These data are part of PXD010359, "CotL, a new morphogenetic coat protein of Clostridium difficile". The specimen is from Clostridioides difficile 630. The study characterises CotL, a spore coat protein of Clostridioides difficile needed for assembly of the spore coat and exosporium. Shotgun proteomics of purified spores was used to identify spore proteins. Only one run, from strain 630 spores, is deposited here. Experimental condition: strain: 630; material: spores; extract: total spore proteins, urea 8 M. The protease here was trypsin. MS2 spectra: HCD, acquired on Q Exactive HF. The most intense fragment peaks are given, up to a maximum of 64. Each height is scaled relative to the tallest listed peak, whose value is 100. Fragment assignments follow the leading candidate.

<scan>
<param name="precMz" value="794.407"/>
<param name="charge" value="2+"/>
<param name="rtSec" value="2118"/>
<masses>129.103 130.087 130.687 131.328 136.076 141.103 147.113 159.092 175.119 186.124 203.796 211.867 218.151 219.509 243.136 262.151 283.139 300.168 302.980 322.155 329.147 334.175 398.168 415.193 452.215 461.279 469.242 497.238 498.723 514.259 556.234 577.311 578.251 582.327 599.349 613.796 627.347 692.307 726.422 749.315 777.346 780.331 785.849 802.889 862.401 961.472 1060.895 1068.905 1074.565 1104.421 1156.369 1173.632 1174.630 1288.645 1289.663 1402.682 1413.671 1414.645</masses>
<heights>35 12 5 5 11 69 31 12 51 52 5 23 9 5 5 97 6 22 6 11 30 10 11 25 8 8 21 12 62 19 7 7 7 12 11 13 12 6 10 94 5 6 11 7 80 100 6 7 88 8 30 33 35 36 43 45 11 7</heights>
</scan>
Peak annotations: 175.12 y1, 262.15 y2, 578.25 y5, 692.31 y6, 749.32 y7, 862.40 y8, 961.47 y9, 1074.57 y10, 1173.63 y11, 1288.65 y12, 1402.68 y13, 186.12 b1, 300.17 b2, 415.19 b3, 514.26 b4, 627.35 b5, 726.42 b6, 1413.67 b13, 283.14 b2-NH3, 398.17 b3-NH3, 497.24 b4-NH3, 599.35 a5, 329.15 int NDV, 1174.63 y11 iso1
Best hit: [+57.0215]-KNDVIVLGNSNDSR
Estimated confidence: 40%
Alternatives: [+57.0215]-KNDVLVLGNSNDSR, probability 40%; K[+57.0215]NDVIVLGNSNDSR, probability 5%